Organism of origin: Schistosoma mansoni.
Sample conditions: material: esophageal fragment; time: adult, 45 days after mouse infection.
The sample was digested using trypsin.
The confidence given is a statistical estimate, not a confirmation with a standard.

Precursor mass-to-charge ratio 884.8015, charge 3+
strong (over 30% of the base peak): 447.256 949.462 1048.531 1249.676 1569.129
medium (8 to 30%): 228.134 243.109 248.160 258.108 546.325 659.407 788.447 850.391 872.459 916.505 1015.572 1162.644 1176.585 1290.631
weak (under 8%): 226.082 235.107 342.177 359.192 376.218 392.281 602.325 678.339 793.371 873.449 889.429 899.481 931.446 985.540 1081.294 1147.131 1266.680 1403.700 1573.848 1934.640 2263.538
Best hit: KAVESYDGVVQNISFVQEIVAQTK, firm
Modified residues: none
Theoretical neutral mass: 2651.3806 Da
Error: +0.8 ppm
Intensity explained: 82%
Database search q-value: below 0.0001
Organism: Schistosoma mansoni
Measured neutral mass: 2651.383 Da
Order taken from the database: K1-Y6, T23-K24
Fragment assignments:
int. VQ 228.134
int. SF 235.107
int. QN 243.109
y2 248.160
int. QE 258.108
int. VQN 342.177
y3-NH3 359.192
y3 376.218
y4 447.256
y5 546.325
y6 659.407
b6 678.339
y7 788.447
b7 793.371
b8 850.391
y8-NH3 899.481
y8 916.505
b9-H2O 931.446
b9 949.462
y9 1015.572
b10 1048.531
y10 1162.644
b11 1176.585
y11 1249.676
b12 1290.631
b13 1403.700